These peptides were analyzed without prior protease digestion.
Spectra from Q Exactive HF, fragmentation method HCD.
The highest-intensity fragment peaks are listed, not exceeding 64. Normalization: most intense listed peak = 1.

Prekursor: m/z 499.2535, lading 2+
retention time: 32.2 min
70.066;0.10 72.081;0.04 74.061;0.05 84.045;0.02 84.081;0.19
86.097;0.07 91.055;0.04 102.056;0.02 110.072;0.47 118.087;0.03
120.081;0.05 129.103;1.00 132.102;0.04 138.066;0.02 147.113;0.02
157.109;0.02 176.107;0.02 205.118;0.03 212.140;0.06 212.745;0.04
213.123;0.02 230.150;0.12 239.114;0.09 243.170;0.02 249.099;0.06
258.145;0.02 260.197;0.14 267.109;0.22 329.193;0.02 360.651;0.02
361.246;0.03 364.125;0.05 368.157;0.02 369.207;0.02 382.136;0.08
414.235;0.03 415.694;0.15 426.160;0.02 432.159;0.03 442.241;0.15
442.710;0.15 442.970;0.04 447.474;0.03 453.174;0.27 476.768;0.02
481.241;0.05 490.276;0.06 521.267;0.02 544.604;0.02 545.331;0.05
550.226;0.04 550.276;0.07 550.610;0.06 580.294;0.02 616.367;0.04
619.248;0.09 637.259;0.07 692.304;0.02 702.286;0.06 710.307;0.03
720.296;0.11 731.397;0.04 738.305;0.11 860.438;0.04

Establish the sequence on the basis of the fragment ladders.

The precursor has m/z 499.2535 and charge 2+, which gives a neutral mass of 996.492 Da.

Reading from the C-terminal end, the y series starts at water plus a proton (19.018):
y1 132.102: +113.084 = L/I
y2 260.197: +128.095 = K
y3 361.246: +101.049 = T
y5 545.331: +184.085 = a gap (could be P + S, in either order)
y6 616.367: +71.036 = A
y7 731.397: +115.030 = D
y8 860.438: +129.041 = E
Last y ion to whole peptide (MH+): 137.06 = H

b series, N-terminal end first, starting from the mass of a proton (1.007):
b2 267.109: +266.102 = a gap (could be E + H, in either order)
b3 382.136: +115.027 = D
b4 453.174: +71.038 = A
b5 550.226: +97.052 = P
b6 637.259: +87.033 = S
b7 738.305: +101.046 = T
Spacing between the final b ion and MH+ minus water: 241.18 = a gap (could be K + L/I, in either order)

Peptide: HEDAPSTKL | calculated mass: 996.488 Da. Telling L from I takes more than these masses.

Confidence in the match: 99%
Annotated peaks: 132.10: y(1) | 260.20: y(2) | 361.25: y(3) | 545.33: y(5) | 616.37: y(6) | 731.40: y(7) | 860.44: y(8) | 267.11: b(2) | 382.14: b(3) | 453.17: b(4) | 550.23: b(5) | 637.26: b(6) | 738.31: b(7) | 243.17: y(2)-NH3 | 249.10: b(2)-H2O | 364.13: b(3)-H2O | 619.25: b(6)-H2O | 720.30: b(7)-H2O | 360.65: b(7)-H2O^2+ | 239.11: a(2) | 710.31: a(7) | 212.14: internal-TK-H2O | 230.15: internal-TK | 414.24: internal-PSTK | 70.07: imm. P | 74.06: imm. T | 84.05: imm. E-H2O | 84.08: imm. K-NH3 | 86.10: imm. L/I | 102.06: imm. E | 110.07: imm. H